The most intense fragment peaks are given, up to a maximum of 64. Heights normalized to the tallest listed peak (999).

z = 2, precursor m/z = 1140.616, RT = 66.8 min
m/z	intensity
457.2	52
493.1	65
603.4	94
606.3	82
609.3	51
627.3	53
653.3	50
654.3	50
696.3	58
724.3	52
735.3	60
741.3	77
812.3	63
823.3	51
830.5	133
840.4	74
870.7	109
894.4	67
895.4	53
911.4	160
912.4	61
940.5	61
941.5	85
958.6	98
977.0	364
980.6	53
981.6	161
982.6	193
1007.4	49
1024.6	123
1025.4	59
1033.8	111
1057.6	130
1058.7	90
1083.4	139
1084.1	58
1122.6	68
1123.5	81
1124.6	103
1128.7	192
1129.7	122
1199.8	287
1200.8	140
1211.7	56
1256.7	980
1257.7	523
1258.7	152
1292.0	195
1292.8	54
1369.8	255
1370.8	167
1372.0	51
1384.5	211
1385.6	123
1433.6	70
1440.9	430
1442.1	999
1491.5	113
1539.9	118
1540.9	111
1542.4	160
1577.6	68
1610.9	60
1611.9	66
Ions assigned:
1256.7  y14
1257.7  y14 isotope
1440.9  y16
977.0  y21++
1199.8  y13
1369.8  y15
1128.7  y12
1370.8  y15 isotope
911.4  b9
1200.8  y13 isotope
1083.4  y23++
830.5  y9
1057.6  y11
1024.6  b10
1129.7  y12 isotope
1539.9  y17
1540.9  y17 isotope
1033.8  y22++
870.7  y19++
1124.6  a12
958.6  y10
603.4  y6
1058.7  y11 isotope
941.5  y10-NH3
741.3  b7
840.4  b8
1433.6  b15-NH3
894.4  b9-NH3
1611.9  y18 isotope
812.3  a8
940.5  y10-H2O
912.4  b9 isotope
1610.9  y18
1025.4  b10 isotope
724.3  b7-NH3
823.3  b8-NH3
653.3  b6-NH3
1007.4  b10-NH3
Peptide matches:
1. DVNPDEAVAIGAAVQGAVLSGAKK 0.99
Molecular formula: C98H166N28O34
Theoretical neutral mass: 2279.2121 Da
Share of listed intensity explained: 64%
Cleavages seen: 15 of 23
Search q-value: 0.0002
From protein: Chaperone protein DnaK (dnaK, A0A1E7YMD0)
Position in protein: 364-387
Precursor neutral mass: 2279.217 Da

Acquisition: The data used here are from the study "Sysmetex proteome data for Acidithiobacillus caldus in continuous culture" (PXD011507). Material from Acidithiobacillus caldus was analysed. Experimental condition: strain: DSM 8584; genome: GCF_000175575.2; setting: axenic continuous culture, 38 °C; medium: Mackintosh basal salt medium with 5 mM potassium tetrathionate, pH 2.0. Protease: trypsin. Setup: LTQ Orbitrap Elite, CID. Expect fragment mass errors of up to 0.5 m/z.